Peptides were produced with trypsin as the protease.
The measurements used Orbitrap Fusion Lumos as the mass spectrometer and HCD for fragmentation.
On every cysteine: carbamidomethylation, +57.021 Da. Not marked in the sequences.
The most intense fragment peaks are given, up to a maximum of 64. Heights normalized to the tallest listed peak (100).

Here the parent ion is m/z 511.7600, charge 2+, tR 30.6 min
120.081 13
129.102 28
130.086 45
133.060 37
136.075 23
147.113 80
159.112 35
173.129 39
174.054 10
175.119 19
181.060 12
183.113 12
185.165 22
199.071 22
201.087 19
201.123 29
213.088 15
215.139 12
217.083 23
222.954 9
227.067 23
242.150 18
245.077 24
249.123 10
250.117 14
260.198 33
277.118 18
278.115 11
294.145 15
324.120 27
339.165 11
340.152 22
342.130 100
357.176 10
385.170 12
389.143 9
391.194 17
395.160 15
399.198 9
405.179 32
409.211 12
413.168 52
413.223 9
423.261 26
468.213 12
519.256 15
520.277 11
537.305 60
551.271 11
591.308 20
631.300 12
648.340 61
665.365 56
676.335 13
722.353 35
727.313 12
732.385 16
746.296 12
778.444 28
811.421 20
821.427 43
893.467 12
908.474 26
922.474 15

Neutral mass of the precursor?
1021.505 Da, which is the difference m/z − 1.00728 multiplied by 2.

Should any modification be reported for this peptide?
No modifications to list.

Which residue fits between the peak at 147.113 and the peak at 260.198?
gap=113.085; residue=leucine or isoleucine (L/I); residue mass=113.084

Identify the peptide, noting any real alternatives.
EDLQNYIK
Confidence: 0.99

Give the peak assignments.
147.11 y1+, 260.20 y2+, 423.26 y3+, 537.31 y4+, 665.37 y5+, 778.44 y6+, 893.47 y7+, 245.08 b2+, 129.10 y1-H2O+, 130.09 y1-NH3+, 520.28 y4-NH3+, 648.34 y5-NH3+, 227.07 b2-H2O+, 340.15 b3-H2O+, 468.21 b4-H2O+, 746.30 b6-NH3+, 217.08 a2+, 357.18 int DLQ, 519.26 int LQNY, 136.08 imm(Y)

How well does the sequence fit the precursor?
The error is -2.5 ppm, given a calculated m/z of 511.7613.